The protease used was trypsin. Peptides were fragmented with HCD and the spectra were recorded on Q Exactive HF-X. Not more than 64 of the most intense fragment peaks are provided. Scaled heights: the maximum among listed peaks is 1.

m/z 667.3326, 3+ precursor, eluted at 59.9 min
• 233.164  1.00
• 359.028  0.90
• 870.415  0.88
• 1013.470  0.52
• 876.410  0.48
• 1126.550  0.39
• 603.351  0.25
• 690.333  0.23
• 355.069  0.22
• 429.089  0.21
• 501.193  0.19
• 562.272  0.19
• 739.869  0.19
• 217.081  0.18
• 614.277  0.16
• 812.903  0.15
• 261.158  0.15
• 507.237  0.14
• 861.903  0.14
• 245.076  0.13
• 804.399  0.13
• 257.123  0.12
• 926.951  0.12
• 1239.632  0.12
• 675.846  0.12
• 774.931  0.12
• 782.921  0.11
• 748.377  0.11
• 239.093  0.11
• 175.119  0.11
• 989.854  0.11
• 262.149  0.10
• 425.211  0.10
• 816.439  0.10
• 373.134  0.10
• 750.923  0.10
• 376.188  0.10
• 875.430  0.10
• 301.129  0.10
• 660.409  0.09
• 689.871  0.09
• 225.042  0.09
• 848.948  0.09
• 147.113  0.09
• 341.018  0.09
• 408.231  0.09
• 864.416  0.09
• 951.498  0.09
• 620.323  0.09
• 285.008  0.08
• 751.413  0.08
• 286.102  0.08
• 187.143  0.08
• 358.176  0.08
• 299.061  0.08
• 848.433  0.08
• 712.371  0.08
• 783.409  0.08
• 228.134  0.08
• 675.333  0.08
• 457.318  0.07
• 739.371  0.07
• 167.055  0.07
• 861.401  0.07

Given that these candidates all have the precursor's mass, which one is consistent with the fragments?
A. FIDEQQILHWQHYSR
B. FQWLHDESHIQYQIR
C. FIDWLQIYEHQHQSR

A, i.e. FIDEQQILHWQHYSR.

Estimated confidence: 0.99
Assigned peaks: 175.12 y1 | 262.15 y2 | 425.21 y3 | 562.27 y4 | 690.33 y5 | 876.41 y6 | 1013.47 y7 | 507.24 y7++ | 1126.55 y8 | 1239.63 y9 | 620.32 y9++ | 748.38 y11++ | 812.90 y12++ | 870.42 y13++ | 926.95 y14++ | 261.16 b2 | 376.19 b3 | 675.85 y10-NH3++ | 739.37 y11-H2O++ | 739.87 y11-NH3++ | 804.40 y12-NH3++ | 861.90 y13-NH3++ | 358.18 b3-H2O | 861.40 b13-NH3++ | 233.16 a2 | 217.08 internal-DE-CO | 245.08 internal-DE | 257.12 internal-QQ | 301.13 internal-HY | 373.13 internal-DEQ | 501.19 internal-DEQQ